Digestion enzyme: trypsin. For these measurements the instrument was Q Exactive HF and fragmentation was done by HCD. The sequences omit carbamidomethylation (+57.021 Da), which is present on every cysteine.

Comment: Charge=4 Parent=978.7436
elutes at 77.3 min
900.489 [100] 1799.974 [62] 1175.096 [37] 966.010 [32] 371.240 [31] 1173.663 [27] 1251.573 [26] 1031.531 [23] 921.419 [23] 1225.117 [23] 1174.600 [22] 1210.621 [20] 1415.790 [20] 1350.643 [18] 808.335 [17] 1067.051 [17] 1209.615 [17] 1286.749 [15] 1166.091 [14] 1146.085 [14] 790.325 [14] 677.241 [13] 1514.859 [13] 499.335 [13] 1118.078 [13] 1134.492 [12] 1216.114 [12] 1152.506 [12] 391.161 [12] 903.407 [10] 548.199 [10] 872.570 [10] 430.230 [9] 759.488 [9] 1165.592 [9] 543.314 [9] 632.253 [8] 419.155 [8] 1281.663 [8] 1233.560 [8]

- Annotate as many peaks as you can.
  900.489 = y16^2, 1799.974 = y16, 1175.096 = y22^2 13C, 966.010 = y17^2, 371.240 = y3, 1173.663 = y10, 1251.573 = b12, 1031.531 = y18^2, 921.419 = b8, 1225.117 = y23^2, 1174.600 = y22^2, 1415.790 = y12, 1350.643 = b13, 808.335 = b7, 1067.051 = y19^2, 1286.749 = y11, 1166.091 = y22-NH3^2, 1146.085 = y21^2, 790.325 = b7-H2O, 677.241 = b6-H2O, 1514.859 = y13, 499.335 = y4, 1134.492 = b11-H2O, 1216.114 = y23-H2O^2, 1152.506 = b11, 903.407 = b8-H2O, 548.199 = b5-H2O, 872.570 = y7, 759.488 = y6, 1165.592 = y22-H2O^2, 419.155 = b4-H2O, 1281.663 = y24^2, 1233.560 = b12-H2O

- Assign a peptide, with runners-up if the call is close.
  ESGYEELLSSGVVITGGTAMMPGMVELGEDIFLKPVR 99%

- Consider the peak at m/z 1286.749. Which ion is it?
  The peak at m/z 1286.749 belongs to y11, i.e. the last 11 residues (LGEDIFLKPVR), charge 1+.